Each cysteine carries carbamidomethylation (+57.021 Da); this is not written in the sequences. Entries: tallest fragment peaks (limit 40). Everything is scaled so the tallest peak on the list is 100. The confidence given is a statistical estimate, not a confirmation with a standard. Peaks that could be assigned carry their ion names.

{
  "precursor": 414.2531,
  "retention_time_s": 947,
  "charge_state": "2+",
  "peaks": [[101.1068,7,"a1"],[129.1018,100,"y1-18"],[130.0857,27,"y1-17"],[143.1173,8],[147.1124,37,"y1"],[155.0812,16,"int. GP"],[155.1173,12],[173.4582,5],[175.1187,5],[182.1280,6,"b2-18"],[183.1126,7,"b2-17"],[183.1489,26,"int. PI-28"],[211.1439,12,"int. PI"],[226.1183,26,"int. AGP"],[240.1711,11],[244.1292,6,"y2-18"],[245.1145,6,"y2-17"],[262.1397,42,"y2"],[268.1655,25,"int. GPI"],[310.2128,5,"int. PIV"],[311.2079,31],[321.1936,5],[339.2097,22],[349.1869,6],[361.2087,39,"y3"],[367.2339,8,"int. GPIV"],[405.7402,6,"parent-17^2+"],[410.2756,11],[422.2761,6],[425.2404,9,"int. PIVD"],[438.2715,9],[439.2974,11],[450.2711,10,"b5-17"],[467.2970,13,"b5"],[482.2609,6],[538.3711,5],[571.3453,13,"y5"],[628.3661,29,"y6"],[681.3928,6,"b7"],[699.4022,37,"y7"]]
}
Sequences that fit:
1. KAGPIVDK (99%)
Mods: none
Formula: C37H66N10O11
Explained intensity: 77%
Cleavages seen: 6 of 7
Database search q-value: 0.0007
Protein match: Metallo-beta-lactamase domain protein (HMPREF0397_1186, D5RDA1)
Protein positions: 216-223
Species: Fusobacterium nucleatum
Order taken from the database: P4-I5

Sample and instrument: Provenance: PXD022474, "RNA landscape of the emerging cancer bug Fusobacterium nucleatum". The sample was obtained from Fusobacterium nucleatum subsp. nucleatum ATCC 23726. Conditions of this sample: strain: ATCC 23726. Protease: trypsin. Which instrument and fragmentation? Orbitrap Fusion and HCD.